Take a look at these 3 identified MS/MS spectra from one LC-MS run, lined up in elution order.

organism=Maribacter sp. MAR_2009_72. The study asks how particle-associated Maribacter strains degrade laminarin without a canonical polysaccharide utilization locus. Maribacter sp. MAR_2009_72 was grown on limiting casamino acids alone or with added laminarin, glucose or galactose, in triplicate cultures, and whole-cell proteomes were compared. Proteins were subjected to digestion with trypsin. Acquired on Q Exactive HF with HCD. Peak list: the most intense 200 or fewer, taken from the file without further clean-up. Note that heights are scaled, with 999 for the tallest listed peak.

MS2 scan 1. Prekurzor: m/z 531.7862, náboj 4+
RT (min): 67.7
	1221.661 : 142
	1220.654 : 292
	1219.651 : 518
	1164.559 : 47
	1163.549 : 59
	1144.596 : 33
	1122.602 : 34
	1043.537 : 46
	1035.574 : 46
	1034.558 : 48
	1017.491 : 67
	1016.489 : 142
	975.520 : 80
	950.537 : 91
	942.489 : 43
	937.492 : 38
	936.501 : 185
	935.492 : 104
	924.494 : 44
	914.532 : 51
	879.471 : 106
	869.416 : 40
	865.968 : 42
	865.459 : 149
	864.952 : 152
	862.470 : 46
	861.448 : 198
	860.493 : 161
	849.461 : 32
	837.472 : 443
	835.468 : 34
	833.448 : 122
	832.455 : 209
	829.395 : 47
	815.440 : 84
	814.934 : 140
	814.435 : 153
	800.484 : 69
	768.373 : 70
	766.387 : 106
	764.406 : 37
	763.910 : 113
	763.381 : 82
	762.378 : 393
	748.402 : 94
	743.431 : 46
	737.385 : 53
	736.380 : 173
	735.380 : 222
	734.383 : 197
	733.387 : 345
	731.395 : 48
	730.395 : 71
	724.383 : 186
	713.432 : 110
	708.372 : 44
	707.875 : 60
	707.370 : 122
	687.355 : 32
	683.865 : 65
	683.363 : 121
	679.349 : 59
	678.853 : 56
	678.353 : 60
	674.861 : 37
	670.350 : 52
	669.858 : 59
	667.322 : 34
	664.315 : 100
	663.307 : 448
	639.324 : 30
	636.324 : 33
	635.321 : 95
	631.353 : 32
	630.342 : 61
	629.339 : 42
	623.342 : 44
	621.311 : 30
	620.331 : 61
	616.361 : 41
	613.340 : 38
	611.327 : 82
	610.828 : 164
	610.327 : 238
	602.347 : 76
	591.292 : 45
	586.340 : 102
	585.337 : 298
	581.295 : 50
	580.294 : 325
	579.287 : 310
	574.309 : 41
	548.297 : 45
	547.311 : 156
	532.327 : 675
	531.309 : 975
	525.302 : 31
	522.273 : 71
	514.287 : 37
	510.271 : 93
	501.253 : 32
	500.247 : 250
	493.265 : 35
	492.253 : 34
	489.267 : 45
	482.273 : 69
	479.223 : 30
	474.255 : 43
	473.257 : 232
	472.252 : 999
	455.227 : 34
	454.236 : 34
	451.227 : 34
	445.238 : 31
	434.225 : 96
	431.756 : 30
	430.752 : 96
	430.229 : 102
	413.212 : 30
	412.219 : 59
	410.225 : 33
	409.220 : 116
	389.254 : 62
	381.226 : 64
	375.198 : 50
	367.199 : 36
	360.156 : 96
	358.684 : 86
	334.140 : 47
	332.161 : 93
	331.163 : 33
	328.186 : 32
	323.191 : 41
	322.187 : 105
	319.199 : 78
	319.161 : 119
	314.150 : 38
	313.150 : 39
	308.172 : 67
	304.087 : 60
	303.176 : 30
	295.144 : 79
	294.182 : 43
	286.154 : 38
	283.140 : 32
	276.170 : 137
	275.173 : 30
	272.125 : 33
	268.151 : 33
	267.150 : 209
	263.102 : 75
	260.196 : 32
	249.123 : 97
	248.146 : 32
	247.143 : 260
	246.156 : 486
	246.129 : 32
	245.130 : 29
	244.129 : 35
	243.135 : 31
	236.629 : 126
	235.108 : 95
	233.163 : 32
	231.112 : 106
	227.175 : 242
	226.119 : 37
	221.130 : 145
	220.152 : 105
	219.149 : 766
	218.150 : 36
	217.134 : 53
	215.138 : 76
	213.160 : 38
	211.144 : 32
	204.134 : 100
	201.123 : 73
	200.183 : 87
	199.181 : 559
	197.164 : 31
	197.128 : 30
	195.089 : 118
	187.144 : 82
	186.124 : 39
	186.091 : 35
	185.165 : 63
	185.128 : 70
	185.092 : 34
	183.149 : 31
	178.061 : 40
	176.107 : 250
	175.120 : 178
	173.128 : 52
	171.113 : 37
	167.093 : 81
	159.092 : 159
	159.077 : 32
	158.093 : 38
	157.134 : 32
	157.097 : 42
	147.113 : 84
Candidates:
#1 VFFTTLGHPFDFKIPEAR selected as M+2 - confident
Intensity explained: 34%
Assigned peaks: 158.093 y1-NH3; 175.120 y1; 219.149 a2; 220.152 a2 M+1; 236.629 y4++; 246.156 y2; 247.143 b2; 248.146 b2 M+1; 308.172 LGH internal; 360.156 PFD internal; 375.198 y3; 389.254 FKI internal; 409.220 TLGH internal; 410.225 TLGH internal M+1; 430.752 y7++; 454.236 y4-H2O; 455.227 y4-NH3; 472.252 y4; 473.257 y4 M+1; 585.337 y5; 586.340 y5 M+1; 610.327 y10++; 610.828 y10++ M+1; 611.327 y10++ M+2; 635.321 PFDFK internal; 636.324 PFDFK internal M+1; 669.858 y11-H2O++; 670.350 y11-NH3++; 707.370 y12++; 707.875 y12++ M+1; 708.372 y12++ M+2; 713.432 y6; 748.402 b7-H2O; 763.910 y13++; 764.406 y13++ M+1; 814.435 y14++; 814.934 y14++ M+1; 815.440 y14++ M+2; 860.493 y7; 864.952 y15++; 865.459 y15++ M+1; 865.968 y15++ M+2; 975.520 y8; 1122.602 y9; 1219.651 y10; 1220.654 y10 M+1; 1221.661 y10 M+2

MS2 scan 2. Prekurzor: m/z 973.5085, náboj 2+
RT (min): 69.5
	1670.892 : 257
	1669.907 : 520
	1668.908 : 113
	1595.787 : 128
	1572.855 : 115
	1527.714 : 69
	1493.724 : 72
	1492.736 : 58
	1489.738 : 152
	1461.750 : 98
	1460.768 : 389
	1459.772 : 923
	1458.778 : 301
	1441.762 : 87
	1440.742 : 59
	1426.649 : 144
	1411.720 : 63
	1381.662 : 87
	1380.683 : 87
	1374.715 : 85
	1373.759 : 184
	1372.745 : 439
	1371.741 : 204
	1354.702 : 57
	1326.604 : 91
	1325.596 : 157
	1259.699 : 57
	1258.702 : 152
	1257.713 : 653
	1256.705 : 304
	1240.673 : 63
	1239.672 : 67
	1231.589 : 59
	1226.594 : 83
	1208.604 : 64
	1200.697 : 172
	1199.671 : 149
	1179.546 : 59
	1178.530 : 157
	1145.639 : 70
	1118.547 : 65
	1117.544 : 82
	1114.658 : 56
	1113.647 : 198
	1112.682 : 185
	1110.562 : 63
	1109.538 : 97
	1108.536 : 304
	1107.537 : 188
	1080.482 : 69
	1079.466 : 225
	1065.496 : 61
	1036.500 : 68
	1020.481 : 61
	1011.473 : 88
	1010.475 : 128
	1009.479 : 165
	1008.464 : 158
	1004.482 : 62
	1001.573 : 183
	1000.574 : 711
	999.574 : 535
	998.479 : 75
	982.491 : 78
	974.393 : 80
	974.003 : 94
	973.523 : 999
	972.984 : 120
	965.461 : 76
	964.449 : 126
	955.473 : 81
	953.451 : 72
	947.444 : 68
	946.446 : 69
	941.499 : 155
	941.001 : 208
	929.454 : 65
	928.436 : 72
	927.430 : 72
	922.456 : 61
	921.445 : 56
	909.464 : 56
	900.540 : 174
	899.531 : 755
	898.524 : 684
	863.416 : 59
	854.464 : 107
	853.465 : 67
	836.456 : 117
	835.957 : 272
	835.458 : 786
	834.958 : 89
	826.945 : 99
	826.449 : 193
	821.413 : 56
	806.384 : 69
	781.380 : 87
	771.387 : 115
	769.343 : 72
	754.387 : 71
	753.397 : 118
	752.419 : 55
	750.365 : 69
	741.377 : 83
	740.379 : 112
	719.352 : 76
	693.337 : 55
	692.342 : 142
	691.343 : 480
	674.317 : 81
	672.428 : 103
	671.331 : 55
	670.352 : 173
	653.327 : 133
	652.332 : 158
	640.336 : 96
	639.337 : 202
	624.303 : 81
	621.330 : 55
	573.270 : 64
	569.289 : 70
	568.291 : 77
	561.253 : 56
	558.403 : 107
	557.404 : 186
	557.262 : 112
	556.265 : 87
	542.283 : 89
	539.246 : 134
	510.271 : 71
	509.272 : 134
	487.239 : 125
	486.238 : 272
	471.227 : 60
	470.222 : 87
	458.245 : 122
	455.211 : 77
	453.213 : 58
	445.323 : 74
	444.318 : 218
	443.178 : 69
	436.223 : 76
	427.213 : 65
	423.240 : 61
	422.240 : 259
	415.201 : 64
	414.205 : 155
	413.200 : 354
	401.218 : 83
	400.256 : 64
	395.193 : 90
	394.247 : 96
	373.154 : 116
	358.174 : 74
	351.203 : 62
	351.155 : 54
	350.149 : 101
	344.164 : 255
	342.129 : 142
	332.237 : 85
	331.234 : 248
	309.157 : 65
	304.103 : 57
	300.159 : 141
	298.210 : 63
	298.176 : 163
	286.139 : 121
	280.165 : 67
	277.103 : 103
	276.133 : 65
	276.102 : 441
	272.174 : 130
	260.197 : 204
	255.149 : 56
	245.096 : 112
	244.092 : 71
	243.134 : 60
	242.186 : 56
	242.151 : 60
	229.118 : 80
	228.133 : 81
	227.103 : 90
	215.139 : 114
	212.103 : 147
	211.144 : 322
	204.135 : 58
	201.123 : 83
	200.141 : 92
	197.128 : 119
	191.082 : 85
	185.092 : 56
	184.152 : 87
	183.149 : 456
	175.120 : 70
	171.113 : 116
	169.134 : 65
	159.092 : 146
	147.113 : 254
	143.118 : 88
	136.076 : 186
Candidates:
#1 AGM[+15.9949]PLSDGSITPEDILAIK selected as M+2 - confident
Intensity explained: 48%
Assigned peaks: 147.113 y1; 212.103 b3-CH4SO; 242.186 y2-H2O; 260.197 y2; 276.102 b3; 277.103 b3 M+1; 280.165 PLS-H2O internal; 298.176 PLS internal; 309.157 b4-CH4SO; 331.234 y3; 332.237 y3 M+1; 342.129 PED internal; 373.154 b4; 413.200 PLSD internal; 414.205 PLSD internal M+1; 415.201 GM[+15.9949]PL internal; 422.240 b5-CH4SO; 423.240 b5-CH4SO M+1; 443.178 TPED internal; 444.318 y4; 445.323 y4 M+1; 455.211 PEDI internal; 458.245 a5; 470.222 PLSDG internal; 486.238 b5; 487.239 b5 M+1; 509.272 b6-CH4SO; 510.271 b6-CH4SO M+1; 557.404 y5; 558.403 y5 M+1; 573.270 b6; 624.303 b7-CH4SO; 639.337 PEDILA internal; 640.336 PEDILA internal M+1; 672.428 y6; 826.449 y16-NH3++; 826.945 y16-NH3++ M+1; 834.958 y16++; 835.458 y16++ M+1; 835.957 y16++ M+2; 836.456 y16++ M+3; 898.524 y8; 899.531 y8 M+1; 900.540 y8 M+2; 927.430 b10-H2O; 928.436 b10-H2O M+1; 982.491 b11-CH4SO; 999.574 y9; 1000.574 y9 M+1; 1001.573 y9 M+2; 1256.705 y12; 1257.713 y12 M+1; 1354.702 y13-NH3; 1371.741 y13; 1372.745 y13 M+1; 1373.759 y13 M+2; 1458.778 y14; 1459.772 y14 M+1; 1460.768 y14 M+2; 1668.908 y16; 1669.907 y16 M+1

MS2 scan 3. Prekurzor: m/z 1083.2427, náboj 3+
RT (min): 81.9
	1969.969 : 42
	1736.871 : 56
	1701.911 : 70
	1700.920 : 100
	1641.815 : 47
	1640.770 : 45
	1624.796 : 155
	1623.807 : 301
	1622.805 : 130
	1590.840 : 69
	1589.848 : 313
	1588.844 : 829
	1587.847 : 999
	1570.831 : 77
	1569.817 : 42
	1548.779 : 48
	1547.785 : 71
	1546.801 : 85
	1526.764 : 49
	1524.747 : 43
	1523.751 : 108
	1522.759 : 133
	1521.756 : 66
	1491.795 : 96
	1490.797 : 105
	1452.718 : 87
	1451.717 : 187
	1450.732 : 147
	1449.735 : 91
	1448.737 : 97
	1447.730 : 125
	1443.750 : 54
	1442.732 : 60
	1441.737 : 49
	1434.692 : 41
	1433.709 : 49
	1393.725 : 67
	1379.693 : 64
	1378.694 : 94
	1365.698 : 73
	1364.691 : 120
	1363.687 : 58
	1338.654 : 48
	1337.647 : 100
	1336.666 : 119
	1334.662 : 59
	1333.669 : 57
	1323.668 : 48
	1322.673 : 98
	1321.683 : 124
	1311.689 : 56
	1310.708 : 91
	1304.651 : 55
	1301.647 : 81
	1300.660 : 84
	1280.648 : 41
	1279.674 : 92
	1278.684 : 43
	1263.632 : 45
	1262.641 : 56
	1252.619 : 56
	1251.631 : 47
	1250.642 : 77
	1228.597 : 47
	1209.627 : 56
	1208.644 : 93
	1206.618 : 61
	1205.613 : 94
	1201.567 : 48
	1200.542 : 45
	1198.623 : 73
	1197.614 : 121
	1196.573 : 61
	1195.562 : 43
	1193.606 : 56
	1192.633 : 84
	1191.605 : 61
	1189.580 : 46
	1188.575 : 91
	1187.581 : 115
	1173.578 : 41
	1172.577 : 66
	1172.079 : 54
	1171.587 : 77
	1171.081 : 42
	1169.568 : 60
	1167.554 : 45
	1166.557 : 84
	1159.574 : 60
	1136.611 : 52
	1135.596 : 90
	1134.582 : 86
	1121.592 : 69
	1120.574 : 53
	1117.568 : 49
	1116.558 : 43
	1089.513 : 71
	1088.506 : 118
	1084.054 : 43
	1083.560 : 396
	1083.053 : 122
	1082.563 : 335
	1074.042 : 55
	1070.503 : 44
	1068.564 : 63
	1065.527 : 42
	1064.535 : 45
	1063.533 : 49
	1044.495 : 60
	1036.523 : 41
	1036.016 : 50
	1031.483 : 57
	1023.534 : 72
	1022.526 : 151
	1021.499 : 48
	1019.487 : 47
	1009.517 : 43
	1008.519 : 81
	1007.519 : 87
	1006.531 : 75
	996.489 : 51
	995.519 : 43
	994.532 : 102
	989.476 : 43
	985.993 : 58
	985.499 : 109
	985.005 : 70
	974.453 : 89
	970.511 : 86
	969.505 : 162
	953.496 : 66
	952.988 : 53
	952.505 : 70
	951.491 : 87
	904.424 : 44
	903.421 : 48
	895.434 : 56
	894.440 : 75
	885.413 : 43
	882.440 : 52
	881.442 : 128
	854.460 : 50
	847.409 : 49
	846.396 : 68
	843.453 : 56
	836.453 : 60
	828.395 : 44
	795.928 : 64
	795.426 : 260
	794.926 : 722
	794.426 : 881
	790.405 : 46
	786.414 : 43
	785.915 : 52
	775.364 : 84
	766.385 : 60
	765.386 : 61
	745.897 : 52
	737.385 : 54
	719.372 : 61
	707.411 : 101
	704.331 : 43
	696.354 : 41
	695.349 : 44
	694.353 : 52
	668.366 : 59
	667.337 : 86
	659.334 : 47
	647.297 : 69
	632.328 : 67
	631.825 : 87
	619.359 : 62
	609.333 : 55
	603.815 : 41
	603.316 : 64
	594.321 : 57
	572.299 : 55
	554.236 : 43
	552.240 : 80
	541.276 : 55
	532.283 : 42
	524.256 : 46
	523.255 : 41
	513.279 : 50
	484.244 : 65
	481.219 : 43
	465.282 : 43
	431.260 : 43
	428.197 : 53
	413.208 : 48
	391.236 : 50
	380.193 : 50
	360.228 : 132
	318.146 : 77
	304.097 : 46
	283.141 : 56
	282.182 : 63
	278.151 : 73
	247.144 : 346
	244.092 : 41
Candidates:
#1 FVIPSDLAYGAAGAGGVIPPNATLIFDVELMK selected as M+1 - confident
Intensity explained: 41%
Assigned peaks: 247.144 b2; 278.151 y2; 283.141 PNA internal; 360.228 b3; 380.193 PPNA internal; 391.236 y3; 594.321 PPNATL internal; 619.359 y5; 659.334 b6; 737.385 y13-NH3++; 745.897 y13++; 785.915 y14-NH3++; 786.414 y14-NH3++ M+1; 794.426 y14++; 794.926 y14++ M+1; 795.426 y14++ M+2; 795.928 y14++ M+3; 843.453 b8; 881.442 y7; 882.440 y7 M+1; 994.532 y8; 1006.531 b9; 1063.533 b10; 1064.535 b10 M+1; 1116.558 b11-H2O; 1117.568 b11-H2O M+1; 1134.582 b11; 1193.606 y24-H2O++; 1205.613 b12; 1206.618 b12 M+1; 1208.644 y10; 1262.641 b13; 1279.674 y11; 1333.669 b14; 1334.662 b14 M+1; 1393.725 y12; 1447.730 b16; 1448.737 b16 M+1; 1449.735 b16 M+2; 1450.732 b16 M+3; 1490.797 y13; 1491.795 y13 M+1; 1546.801 b17; 1569.817 y14-H2O; 1570.831 y14-NH3; 1587.847 y14; 1588.844 y14 M+1; 1589.848 y14 M+2; 1590.840 y14 M+3; 1700.920 y15; 1701.911 y15 M+1